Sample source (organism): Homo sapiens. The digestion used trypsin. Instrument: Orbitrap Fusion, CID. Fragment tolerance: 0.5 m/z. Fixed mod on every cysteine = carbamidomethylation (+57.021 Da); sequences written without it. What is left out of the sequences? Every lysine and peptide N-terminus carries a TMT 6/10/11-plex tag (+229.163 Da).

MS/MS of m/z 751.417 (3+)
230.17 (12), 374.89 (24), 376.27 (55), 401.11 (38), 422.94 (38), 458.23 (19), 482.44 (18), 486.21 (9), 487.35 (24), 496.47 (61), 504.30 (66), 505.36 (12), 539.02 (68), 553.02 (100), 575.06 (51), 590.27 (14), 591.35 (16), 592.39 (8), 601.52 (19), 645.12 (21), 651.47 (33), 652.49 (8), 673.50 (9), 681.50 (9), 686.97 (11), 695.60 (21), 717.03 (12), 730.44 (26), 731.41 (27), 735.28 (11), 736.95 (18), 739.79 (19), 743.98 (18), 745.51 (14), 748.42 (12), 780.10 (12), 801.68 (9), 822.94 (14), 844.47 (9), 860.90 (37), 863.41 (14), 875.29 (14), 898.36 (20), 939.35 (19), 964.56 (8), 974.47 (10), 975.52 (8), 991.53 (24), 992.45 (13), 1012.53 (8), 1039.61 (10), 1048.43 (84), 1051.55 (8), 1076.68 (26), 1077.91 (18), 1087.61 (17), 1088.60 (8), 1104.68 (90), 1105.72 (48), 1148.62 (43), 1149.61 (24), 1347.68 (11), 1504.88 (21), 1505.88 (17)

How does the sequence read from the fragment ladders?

Charge 3+ and m/z 751.417 put the neutral mass of the precursor at 2251.229 Da.

The y-ion series, read from the C-terminus, with a start of 19.018 (water plus a proton):
y1 376.27: +357.25 = K(+229.16)
y2 504.30: +128.03 = Q
y3 651.47: +147.17 = F
y4 748.42: +96.95 = P
y5 863.41: +114.99 = D
y6 964.56: +101.15 = T
y7 1051.55: +86.99 = S
y8 1148.62: +97.07 = P
From the last y ion to the whole peptide (MH+): 1103.62 = an open gap

The b series is read from the N-terminus and starts from a proton (1.007):
b2 458.23: +457.22 = a gap, perhaps D + L/I, or E + V, or M + P, or N + N, after taking off the terminal +229.16
b(n) 844.47: +386.24 = an open gap
b(n) 991.53: +147.06 = F
b(n) 1104.68: +113.15 = L/I
b(n) 1504.88: +400.20 = an open gap

What the steps support is {457.22}{386.24}FLPSTDPFQK; they leave the rest open. Read L as L or I.

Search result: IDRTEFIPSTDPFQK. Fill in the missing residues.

- [+229.1629]-ID: calculated 457.274, observed 457.22
- RTE: calculated 386.191, observed 386.24
Total: 2251.225 Da calculated, 2251.229 Da from the precursor.

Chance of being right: 0.99
Matched peaks:
374.89  y4++
376.27  y1
422.94  b5++
458.23  b2
487.35  y2-NH3
496.47  b6++
504.30  y2
505.36  y2 M+1
553.02  b7++
575.06  y8++
601.52  b8++
645.12  b9++
651.47  y3
652.49  y3 M+1
695.60  b10++
730.44  y4-H2O
731.41  y4-NH3
743.98  b11-H2O++
745.51  precursor-H2O+++
748.42  y4
801.68  b12++
844.47  b5
863.41  y5
875.29  b13++
898.36  y13++
939.35  b14++
964.56  y6
974.47  b6-NH3
991.53  b6
992.45  b6 M+1
1051.55  y7
1087.61  b7-NH3
1088.60  b7-NH3 M+1
1104.68  b7
1105.72  b7 M+1
1148.62  y8
1149.61  y8 M+1
1504.88  b11
1505.88  b11 M+1